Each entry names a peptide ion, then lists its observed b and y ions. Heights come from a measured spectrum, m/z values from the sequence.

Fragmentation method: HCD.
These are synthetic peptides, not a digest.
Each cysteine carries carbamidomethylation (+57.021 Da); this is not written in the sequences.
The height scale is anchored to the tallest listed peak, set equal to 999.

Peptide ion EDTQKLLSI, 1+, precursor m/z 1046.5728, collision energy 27
245.077 20 b2
346.124 40 b3
474.183 180 b4
573.397 200 y5
602.278 230 b5
701.456 40 y6
715.362 999 b6
802.503 50 y7
828.446 879 b7
915.478 260 b8

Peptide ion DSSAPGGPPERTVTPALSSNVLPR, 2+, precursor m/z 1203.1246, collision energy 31
175.119 20 y1
272.172 40 y2
385.256 10 y3
755.939 120 y14++
917.513 50 y17++
946.023 20 y18++
1011.000 30 b21++
1023.061 80 y20++
1051.480 10 b11
1053.605 40 y10
1058.579 30 y21++
1067.542 10 b22++
1102.095 20 y22++
1145.611 999 y23++
1154.653 30 y11
1251.596 10 b13
1253.721 10 y12
1352.644 20 b14
1354.769 20 y13
1633.818 10 b17

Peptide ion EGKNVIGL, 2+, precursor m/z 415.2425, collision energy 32
132.102 759 y1
189.123 999 y2
302.207 30 y3
315.166 50 b3
429.209 100 b4
528.278 340 b5
641.362 70 b6
698.383 30 b7
700.435 10 y7

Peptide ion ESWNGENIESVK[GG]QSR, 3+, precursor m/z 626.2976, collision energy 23
175.119 30 y1
217.082 100 b2
262.151 80 y2
316.677 150 y4++
366.212 90 y5++
390.210 140 y3
409.728 260 y6++
474.249 180 y7++
530.791 110 y8++
587.812 200 y9++
632.347 250 y4
652.334 130 y10++
680.844 999 y11++
731.416 70 y5
737.866 679 y12++
817.311 30 b7
818.448 220 y6
830.906 320 y13++
874.422 70 y14++
930.395 30 b8
947.490 220 y7
1060.575 30 y8

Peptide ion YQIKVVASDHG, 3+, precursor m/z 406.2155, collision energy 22
208.082 10 y4++
213.098 100 y2
243.601 80 y5++
267.158 30 b4++
292.129 430 b2
293.135 190 y6++
316.692 90 b5++
328.125 50 y3
342.669 30 y7++
366.226 130 b6++
401.745 40 b7++
405.213 110 b3
406.717 280 y8++
415.157 340 y4
463.259 909 y9++
486.194 999 y5
527.288 430 y10++
533.308 100 b4
585.263 340 y6
632.377 330 b5
684.331 220 y7
731.445 50 b6
812.426 30 y8

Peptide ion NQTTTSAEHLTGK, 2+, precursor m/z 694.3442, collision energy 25
204.134 111 y2
243.109 777 b2
305.182 111 y3
344.156 222 b3
555.325 111 y5
573.293 222 y11++
755.405 111 y7
842.437 222 y8
943.484 444 y9
1044.532 666 y10
1145.580 999 y11

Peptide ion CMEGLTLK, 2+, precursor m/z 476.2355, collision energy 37
147.113 999 y1
260.197 719 y2
292.078 320 b2
361.245 749 y3
421.121 180 b3
474.329 110 y4
478.142 90 b4
531.350 729 y5
591.227 10 b5
660.393 959 y6
791.433 320 y7

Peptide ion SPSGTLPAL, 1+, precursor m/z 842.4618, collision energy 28
185.092 58 b2
203.139 12 y2
272.124 23 b3
300.192 593 y3
329.146 35 b4
413.276 197 y4
430.193 302 b5
543.277 999 b6
640.330 35 b7
711.367 116 b8
755.430 23 y8

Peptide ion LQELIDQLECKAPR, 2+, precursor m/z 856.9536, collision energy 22
175.119 70 y1
242.150 490 b2
272.172 729 y2
343.209 759 y3
371.193 659 b3
471.304 140 y4
484.277 669 b4
597.361 290 b5
615.319 100 y10++
631.334 519 y5
671.861 619 y11++
712.388 689 b6
736.382 909 y12++
760.377 529 y6
800.412 330 y13++
840.446 210 b7
873.461 350 y7
953.530 180 b8
1001.520 989 y8
1082.573 190 b9
1116.547 999 y9
1229.631 549 y10
1242.604 60 b10
1342.715 210 y11
1370.698 230 b11
1441.736 460 b12
1471.757 290 y12

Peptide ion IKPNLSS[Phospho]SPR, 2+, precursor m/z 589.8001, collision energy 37
175.119 190 y1
242.186 70 b2
272.172 999 y2
469.211 130 y8++
526.202 40 y4
533.258 70 y9++
613.234 120 y5
726.318 130 y6
937.414 320 y8

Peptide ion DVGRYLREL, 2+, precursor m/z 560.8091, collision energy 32
132.102 130 y1
215.103 60 b2
417.246 50 y3
428.225 30 b4
430.741 100 b7++
453.761 50 y7++
495.262 150 b8++
503.296 999 y8++
693.393 120 y5
704.373 40 b6

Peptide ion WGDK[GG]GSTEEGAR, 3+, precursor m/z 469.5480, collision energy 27
175.119 220 y1
246.156 210 y2
281.135 20 y5++
301.140 20 b4++
303.178 619 y3
329.651 10 b5++
331.659 80 y6++
359.135 20 b3
432.220 999 y4
524.755 100 y9++
561.263 639 y5
582.268 100 y10++
601.273 130 b4
610.779 280 y11++
658.294 140 b5
662.310 260 y6
745.326 90 b6
749.342 80 y7
806.364 170 y8
846.374 60 b7
975.417 30 b8